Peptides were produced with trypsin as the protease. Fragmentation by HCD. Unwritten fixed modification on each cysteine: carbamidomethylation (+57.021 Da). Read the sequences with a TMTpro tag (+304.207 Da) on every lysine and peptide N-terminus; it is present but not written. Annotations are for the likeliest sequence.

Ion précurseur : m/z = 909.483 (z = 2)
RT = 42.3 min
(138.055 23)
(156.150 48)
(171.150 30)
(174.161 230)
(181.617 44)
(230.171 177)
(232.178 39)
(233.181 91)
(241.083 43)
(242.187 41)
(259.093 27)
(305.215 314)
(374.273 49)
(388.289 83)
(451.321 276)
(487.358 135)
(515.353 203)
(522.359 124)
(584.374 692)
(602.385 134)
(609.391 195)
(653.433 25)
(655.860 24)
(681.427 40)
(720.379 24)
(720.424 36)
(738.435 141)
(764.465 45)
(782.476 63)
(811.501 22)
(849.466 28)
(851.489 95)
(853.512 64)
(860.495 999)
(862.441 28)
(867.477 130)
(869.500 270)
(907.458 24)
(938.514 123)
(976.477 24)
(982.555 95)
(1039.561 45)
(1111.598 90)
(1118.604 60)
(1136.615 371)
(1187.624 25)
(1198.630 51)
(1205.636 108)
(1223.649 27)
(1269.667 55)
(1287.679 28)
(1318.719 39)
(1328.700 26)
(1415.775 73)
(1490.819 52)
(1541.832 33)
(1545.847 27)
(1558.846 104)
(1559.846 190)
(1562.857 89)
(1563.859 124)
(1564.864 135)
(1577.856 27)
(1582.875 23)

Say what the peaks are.
y1 +K: 451.321
y2 +A: 522.359
y3 +S: 609.391
y4 +E: 738.435
y5 +E: 867.477
y6 +A: 938.514
y7 +T: 1039.561
y8 +P: 1136.615
b2 +PL: 515.353
y4-H2O: 720.424
y5-H2O: 849.466
y8-H2O: 1118.604
y9-H3PO4: 1205.636
y10-H3PO4: 1318.719
b3-H3PO4: 584.374
b4-H3PO4: 681.427
b5-H3PO4: 782.476
b5-H2O: 862.441
b6-H3PO4: 853.512
b7-H3PO4: 982.555
b8-H3PO4: 1111.598
b9-H3PO4: 1198.630
b10-H3PO4: 1269.667
a1: 374.273
a2: 487.358
p-H3PO4^2: 860.495
int EE-H2O: 241.083
int EE: 259.093
whole tag: 305.215

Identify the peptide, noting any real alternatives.
1. PLS[+79.9663]PTAEESAK 0.99

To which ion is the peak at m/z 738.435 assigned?
At m/z 738.435: y4, corresponding to the last 4 residues (ESAK), charge 1+.

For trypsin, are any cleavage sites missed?
No.

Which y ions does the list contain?
y1, y2, y3, y4, y5, y6, y7 and y8.

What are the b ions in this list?
b2.